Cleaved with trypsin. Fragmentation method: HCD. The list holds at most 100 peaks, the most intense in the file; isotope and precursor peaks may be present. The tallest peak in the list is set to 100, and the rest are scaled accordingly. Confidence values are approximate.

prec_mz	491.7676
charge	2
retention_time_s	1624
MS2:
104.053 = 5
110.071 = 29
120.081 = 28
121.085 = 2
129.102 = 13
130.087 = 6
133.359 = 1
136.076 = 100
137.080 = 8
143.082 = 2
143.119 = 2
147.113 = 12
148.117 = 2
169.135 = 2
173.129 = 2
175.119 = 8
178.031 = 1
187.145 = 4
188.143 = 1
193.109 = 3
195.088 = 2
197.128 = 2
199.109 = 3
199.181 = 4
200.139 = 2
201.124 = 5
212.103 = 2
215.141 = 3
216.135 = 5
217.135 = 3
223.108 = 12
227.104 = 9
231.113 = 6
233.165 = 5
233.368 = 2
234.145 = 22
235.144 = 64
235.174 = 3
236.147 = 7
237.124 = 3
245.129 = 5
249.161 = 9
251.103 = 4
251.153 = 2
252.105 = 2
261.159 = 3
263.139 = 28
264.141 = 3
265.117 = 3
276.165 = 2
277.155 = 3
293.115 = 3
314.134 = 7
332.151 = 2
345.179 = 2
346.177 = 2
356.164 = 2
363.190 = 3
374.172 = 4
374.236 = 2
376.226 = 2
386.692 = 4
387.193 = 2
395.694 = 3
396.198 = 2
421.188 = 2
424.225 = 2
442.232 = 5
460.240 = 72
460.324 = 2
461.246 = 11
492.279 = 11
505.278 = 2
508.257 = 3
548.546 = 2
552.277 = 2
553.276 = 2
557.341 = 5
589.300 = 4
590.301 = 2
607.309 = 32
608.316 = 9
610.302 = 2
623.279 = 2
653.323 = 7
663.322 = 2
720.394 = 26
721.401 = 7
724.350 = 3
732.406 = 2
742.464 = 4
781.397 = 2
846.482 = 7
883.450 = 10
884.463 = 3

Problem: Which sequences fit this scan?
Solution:
* VYIFPESK, probability 0.99

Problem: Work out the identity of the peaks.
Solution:
immonium F: 120.081
immonium F iso1: 121.085
y1-H2O: 129.102
y1-NH3: 130.087
immonium Y: 136.076
immonium Y iso1: 137.080
y1: 147.113
y1 iso1: 148.117
internal-PE-CO: 199.109
y2-H2O: 216.135
internal-PE: 227.104
internal-IF-CO: 233.165
y2: 234.145
a2: 235.144
a2 iso1: 236.147
b2-H2O: 245.129
internal-YI-CO: 249.161
internal-IF: 261.159
b2: 263.139
b2 iso1: 264.141
internal-YI: 277.155
internal-PES: 314.134
y3-H2O: 345.179
y3: 363.190
internal-FPE: 374.172
b3: 376.226
internal-YIF: 424.225
y7++: 442.232
y4: 460.240
y4 iso1: 461.246
b4-H2O: 505.278
y5-H2O: 589.300
y5-H2O iso1: 590.301
y5: 607.309
y5 iso1: 608.316
y6: 720.394
y6 iso1: 721.401
y7: 883.450